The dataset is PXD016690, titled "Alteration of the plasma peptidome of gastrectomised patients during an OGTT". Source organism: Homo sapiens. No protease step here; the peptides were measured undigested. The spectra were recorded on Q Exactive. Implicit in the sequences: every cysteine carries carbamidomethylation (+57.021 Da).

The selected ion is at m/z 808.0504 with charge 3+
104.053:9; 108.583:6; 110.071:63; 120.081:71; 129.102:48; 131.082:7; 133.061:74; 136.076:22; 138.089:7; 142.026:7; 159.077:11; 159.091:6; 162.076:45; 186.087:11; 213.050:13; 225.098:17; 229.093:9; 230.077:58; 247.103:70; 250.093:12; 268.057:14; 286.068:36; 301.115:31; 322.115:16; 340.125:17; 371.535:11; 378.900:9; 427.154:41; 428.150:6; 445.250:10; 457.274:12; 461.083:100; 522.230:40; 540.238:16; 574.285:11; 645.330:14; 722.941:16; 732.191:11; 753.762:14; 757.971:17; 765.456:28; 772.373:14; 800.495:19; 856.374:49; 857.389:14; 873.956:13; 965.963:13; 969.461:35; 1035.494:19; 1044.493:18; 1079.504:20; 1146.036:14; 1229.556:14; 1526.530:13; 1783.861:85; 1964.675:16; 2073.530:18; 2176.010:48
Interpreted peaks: 133.061 y1 +N | 247.103 y2 +N | 340.125 b3 +DSH | 427.154 b4 +S | 540.238 b5 +L | 856.374 b8 +TTN | 969.461 b9 +I | 1229.556 b11 +ME | 1783.861 b16 | 965.963 b17^2 +F | 2176.010 b20 +SSA | 229.093 y2-H2O | 230.077 y2-NH3 | 301.115 y3-NH3 | 322.115 b3-H2O | 522.230 b5-H2O | 1044.493 b19-NH3^2 | 1079.504 b20-H2O^2 | 131.082 internal SA-CO | 159.077 internal SA | 186.087 internal AN | 225.098 internal SH | 104.053 imm M | 110.071 imm H | 120.081 imm F
Assignment: DSHSLTTNIMEILRGDFSSANN [fairly confident]
Modifications: none
Formula: C100H160N30O38S
Share of listed intensity explained: 58%
Bond coverage: 10 of 21
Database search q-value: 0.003
Source protein: Fibrinogen alpha chain (FGA, P02671)
Measured neutral mass: 2421.129 Da
Residues the ladder does not order: D1-H3, T6-N8, M10-E11, I12-D16, S18-A20